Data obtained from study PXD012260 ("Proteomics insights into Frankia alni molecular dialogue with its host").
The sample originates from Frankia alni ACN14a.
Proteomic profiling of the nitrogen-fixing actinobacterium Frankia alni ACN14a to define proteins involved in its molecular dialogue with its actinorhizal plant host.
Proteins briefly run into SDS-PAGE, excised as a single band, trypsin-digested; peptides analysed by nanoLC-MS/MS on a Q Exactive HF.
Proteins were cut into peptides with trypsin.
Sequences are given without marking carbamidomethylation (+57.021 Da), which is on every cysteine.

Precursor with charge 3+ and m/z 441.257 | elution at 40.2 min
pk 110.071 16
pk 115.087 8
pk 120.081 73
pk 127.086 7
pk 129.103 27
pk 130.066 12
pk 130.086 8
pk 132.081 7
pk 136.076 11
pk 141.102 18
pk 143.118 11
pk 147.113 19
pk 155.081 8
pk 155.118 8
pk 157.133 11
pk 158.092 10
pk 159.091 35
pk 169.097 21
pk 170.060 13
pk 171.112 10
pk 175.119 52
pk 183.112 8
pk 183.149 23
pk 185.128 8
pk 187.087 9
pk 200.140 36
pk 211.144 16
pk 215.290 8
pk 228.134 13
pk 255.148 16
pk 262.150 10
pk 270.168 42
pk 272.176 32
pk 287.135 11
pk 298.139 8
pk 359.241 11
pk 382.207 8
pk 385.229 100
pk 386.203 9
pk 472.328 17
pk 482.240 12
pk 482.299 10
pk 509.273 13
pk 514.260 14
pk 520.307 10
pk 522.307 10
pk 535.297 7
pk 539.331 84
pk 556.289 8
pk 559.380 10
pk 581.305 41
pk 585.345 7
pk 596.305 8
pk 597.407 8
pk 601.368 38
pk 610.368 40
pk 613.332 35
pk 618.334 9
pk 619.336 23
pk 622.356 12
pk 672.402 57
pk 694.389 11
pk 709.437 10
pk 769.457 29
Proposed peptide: NITANVVAPGPIR
Posterior probability: 0.98
Modified residues: none; Elemental formula: C58H100N18O17; Share of listed intensity explained: 31%; Bonds covered: 6 of 12; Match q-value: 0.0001; Protein: 3-oxoacyl-[acyl-carrier-protein] reductase (fabG, Q0RH73); Location: 166-178; Residues whose order the peaks leave open: N1-I2, T3-N5, P9-I12
Ions assigned: 175.119 -> y(1) | 539.331 -> y(5) | 270.168 -> y(5)²⁺ | 610.368 -> y(6) | 709.437 -> y(7) | 228.134 -> b(2) | 514.260 -> b(5) | 613.332 -> b(6) | 158.092 -> y(1)-NH3 | 522.307 -> y(5)-NH3 | 382.207 -> b(4)-H2O | 596.305 -> b(6)-NH3 | 694.389 -> b(7)-H2O | 200.140 -> a(2) | 287.135 -> int TAN | 386.203 -> int TANV
Probable second peptide in the scan: LPAELLAR (2+), giving 211.144 -> b(2) | 359.241 -> y(3) | 472.328 -> y(4) | 601.368 -> y(5) | 672.402 -> y(6) | 769.457 -> y(7)